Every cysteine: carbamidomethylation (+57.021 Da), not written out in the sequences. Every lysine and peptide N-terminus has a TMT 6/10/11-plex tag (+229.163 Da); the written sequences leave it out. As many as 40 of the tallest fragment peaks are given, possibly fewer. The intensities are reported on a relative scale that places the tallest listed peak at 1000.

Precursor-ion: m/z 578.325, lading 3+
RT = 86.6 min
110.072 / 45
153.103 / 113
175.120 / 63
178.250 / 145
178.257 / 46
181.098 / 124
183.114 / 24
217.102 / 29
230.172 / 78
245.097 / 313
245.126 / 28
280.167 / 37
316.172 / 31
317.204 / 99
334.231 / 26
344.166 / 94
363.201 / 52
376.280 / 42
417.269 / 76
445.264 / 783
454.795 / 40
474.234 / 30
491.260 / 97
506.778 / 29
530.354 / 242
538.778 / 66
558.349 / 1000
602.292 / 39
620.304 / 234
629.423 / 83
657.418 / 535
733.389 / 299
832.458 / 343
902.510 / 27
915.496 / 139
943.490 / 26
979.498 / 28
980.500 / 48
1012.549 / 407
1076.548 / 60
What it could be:
1. SQLVPM(ox)VIEQTSR	very high, 99%
Calculated monoisotopic mass: 1731.9392 Da
Explained intensity: 87%
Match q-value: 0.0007
Species: Desulfitobacterium hafniense
Precursor neutral mass: 1731.953 Da
Order not shown by the fragments: T11-S12
Marked peaks: {"175.120": "y1", "217.102": "int(PM(ox)-CO)", "230.172": "intact tag", "245.097": "int(PM(ox))", "245.126": "y2-NH3", "317.204": "b1", "344.166": "int(VPM(ox))", "363.201": "y3", "417.269": "a2", "445.264": "b2", "474.234": "y4-NH3", "491.260": "y4", "506.778": "y9-CH4SO²⁺", "530.354": "a3", "538.778": "y9²⁺", "558.349": "b3", "602.292": "y5-H2O", "620.304": "y5", "629.423": "a4", "657.418": "b4", "733.389": "y6", "832.458": "y7", "915.496": "y8-CH4SO", "979.498": "y8", "1012.549": "y9-CH4SO", "1076.548": "y9"}

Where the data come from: The sample derives from Desulfitobacterium hafniense DCB-2. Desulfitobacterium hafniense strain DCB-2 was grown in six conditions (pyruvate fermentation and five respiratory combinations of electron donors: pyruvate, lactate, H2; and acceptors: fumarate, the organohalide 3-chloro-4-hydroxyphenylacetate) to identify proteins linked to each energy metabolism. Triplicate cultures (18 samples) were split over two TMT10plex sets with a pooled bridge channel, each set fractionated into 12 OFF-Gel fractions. Experimental condition: strain: DCB-2; material: cells; extract: OFF-Gel peptide fraction; fraction: 03. Proteins were digested with trypsin. Note that the data were acquired on Orbitrap Fusion Lumos with HCD fragmentation.